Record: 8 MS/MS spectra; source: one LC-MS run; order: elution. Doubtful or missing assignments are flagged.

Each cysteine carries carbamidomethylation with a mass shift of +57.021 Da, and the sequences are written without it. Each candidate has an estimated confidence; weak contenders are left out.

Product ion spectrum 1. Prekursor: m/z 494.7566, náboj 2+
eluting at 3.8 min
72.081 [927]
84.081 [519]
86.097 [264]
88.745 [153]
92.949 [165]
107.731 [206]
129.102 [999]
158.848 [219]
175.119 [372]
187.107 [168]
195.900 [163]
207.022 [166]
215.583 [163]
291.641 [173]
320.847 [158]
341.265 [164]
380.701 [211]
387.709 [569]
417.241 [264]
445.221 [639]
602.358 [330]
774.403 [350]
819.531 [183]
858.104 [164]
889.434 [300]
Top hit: VDGDGKIER
Confidence: good
Assignments:
72.081 → immonium V
84.081 → immonium K-NH3
86.097 → immonium L/I
175.119 → y1
187.107 → a2
387.709 → y7++
417.241 → y3
445.221 → y8++
602.358 → y5
774.403 → y7
889.434 → y8

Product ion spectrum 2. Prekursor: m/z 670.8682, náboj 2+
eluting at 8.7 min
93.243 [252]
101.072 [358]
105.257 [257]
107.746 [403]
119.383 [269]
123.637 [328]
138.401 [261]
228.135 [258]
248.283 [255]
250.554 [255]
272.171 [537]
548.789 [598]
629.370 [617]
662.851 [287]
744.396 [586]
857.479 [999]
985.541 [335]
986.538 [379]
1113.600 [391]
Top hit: unidentified

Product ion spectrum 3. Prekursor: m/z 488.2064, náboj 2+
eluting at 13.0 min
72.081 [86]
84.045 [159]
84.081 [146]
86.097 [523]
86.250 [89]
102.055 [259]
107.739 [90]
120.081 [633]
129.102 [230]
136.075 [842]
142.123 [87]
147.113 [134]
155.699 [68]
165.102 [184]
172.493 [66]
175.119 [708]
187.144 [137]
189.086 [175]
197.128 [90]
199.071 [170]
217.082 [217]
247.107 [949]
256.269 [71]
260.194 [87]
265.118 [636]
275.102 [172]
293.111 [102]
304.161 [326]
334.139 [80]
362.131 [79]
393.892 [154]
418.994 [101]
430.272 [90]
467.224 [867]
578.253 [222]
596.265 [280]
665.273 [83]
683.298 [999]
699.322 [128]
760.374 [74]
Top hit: EYSEYER
Confidence: good
Assignments:
84.045 → immonium E-H2O
102.055 → a1
136.075 → immonium Y
175.119 → y1
189.086 → int SE-CO
199.071 → int SE-H2O
217.082 → int SE
265.118 → a2
275.102 → b2-H2O
293.111 → b2
304.161 → y2
362.131 → b3-H2O
467.224 → y3
578.253 → y4-H2O
596.265 → y4
683.298 → y5

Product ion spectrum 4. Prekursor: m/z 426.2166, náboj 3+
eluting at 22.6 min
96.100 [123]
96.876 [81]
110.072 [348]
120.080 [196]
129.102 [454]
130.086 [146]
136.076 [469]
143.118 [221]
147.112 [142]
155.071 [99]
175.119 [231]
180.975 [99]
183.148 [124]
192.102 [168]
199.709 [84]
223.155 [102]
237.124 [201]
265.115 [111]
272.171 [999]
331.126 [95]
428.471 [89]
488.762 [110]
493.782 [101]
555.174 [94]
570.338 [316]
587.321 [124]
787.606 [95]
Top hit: none found

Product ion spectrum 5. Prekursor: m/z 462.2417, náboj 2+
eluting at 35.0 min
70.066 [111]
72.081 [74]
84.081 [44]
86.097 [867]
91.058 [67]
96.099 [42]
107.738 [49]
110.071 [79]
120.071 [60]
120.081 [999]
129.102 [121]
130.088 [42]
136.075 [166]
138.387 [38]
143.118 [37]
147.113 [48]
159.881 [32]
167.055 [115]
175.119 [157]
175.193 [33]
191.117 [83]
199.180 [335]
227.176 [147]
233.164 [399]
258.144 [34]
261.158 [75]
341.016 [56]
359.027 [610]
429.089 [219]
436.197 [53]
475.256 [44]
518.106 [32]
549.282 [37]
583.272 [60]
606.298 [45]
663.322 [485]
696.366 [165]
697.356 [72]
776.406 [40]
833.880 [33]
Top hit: unidentified

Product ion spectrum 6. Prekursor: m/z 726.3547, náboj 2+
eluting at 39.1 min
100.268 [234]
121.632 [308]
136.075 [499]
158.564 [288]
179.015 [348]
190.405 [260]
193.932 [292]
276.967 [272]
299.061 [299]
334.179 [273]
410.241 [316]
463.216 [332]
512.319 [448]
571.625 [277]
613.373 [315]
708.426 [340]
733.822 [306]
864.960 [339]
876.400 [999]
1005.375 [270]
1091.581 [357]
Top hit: AVYEIPTESEASR
Confidence: fair
Assignments:
136.075 → immonium Y
334.179 → b3
463.216 → b4
876.400 → y8

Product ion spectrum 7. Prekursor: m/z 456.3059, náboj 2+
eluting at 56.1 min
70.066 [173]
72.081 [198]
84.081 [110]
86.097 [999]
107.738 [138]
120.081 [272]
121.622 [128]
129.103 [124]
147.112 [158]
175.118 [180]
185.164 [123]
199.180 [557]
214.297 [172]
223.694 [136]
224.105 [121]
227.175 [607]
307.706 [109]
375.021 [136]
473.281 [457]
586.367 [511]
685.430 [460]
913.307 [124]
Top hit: not identified

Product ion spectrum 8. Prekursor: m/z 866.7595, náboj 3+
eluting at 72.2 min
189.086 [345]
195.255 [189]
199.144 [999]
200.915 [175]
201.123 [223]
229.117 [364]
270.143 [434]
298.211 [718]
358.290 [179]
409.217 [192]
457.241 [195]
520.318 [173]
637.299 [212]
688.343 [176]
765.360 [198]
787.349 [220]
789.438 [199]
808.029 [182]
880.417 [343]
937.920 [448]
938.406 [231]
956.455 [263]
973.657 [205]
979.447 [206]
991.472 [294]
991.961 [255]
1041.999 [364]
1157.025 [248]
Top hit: TSVEVTAGQSLFHYVVDTDETATK
Confidence: good
Assignments:
189.086 → b2
270.143 → b3-H2O
688.343 → b7
765.360 → y7
979.447 → y9
991.472 → y18++
1041.999 → y19++

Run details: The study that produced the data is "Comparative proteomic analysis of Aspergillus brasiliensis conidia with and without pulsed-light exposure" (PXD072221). The sample was prepared from Aspergillus brasiliensis CBS 101740. Sample details: strain: CBS 101740; material: conidia; treatment: untreated control; dose: 0 J/cm2. Proteins were digested with trypsin. The spectra were recorded on Q Exactive HF.